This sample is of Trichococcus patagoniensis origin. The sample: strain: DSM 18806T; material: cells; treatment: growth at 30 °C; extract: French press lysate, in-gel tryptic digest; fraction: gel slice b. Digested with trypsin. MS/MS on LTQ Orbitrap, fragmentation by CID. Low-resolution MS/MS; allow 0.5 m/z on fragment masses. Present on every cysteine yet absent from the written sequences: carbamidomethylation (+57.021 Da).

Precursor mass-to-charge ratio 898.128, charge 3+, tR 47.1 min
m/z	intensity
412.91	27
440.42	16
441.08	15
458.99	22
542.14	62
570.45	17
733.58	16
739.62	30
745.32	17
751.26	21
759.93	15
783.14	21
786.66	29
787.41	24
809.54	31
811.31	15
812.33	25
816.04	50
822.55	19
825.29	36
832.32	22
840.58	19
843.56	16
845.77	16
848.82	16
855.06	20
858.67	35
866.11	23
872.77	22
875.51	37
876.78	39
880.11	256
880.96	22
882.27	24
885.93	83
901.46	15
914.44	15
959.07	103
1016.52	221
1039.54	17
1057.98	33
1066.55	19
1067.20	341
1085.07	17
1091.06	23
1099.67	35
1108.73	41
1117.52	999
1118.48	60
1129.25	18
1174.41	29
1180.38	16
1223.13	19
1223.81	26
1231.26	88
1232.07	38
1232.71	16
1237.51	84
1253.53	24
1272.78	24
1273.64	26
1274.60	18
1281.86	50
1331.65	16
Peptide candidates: {"ETDITTDDGTAAFEALTELKPNIVK": 0.99}
PTMs: none
Chemical formula: C117H190N28O44
Monoisotopic mass: 2691.3491 Da
Intensity explained: 50%
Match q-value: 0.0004
From protein: Putative spermidine/putrescine transport system substrate-binding protein (C8U37_11317, A0A2T5IIH0)
Position in protein: 195-219
Observed mass: 2691.362 Da
Stretches of unproven order: E1-T2, D8-K25
Annotation:
y21²⁺	1117.52
y20²⁺	1067.20
y19²⁺	1016.52
y18²⁺	959.07
y23²⁺	1231.26
y22²⁺	1174.41